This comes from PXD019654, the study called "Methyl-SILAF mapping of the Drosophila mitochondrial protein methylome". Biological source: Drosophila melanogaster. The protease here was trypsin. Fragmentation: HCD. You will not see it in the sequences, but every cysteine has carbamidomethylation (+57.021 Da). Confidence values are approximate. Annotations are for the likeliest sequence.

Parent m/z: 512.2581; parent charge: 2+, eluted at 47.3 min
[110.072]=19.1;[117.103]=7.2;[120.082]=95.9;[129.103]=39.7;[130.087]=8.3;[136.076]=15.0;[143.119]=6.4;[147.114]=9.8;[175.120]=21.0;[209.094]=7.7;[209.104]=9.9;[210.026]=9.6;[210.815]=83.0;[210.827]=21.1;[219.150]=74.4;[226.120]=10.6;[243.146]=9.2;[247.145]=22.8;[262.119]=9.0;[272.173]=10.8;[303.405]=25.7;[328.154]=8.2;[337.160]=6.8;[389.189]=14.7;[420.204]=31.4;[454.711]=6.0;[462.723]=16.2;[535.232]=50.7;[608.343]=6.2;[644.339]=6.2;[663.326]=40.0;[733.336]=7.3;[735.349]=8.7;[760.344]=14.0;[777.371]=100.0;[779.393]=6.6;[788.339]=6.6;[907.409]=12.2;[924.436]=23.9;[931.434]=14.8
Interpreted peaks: {"175.120": "y1", "420.204": "y3", "535.232": "y4", "663.326": "y5", "777.371": "y6", "389.189": "y6(2+)", "924.436": "y7", "462.723": "y7(2+)", "247.145": "b2", "760.344": "y6-NH3", "907.409": "y7-NH3", "219.150": "a2", "243.146": "internal NK", "262.119": "internal FN", "120.082": "immonium F"}
Suggested sequence: VFNKDNMR - high, 99%
Calculated monoisotopic mass: 1022.4967 Da
Matched intensity: 60%
Protein match: Presequence protease, mitochondrial (CG3107, Q9V9E3)
Position in protein: 796-803
Species: Drosophila melanogaster
Neutral mass: 1022.502 Da
Stretches of unproven order: N6-M7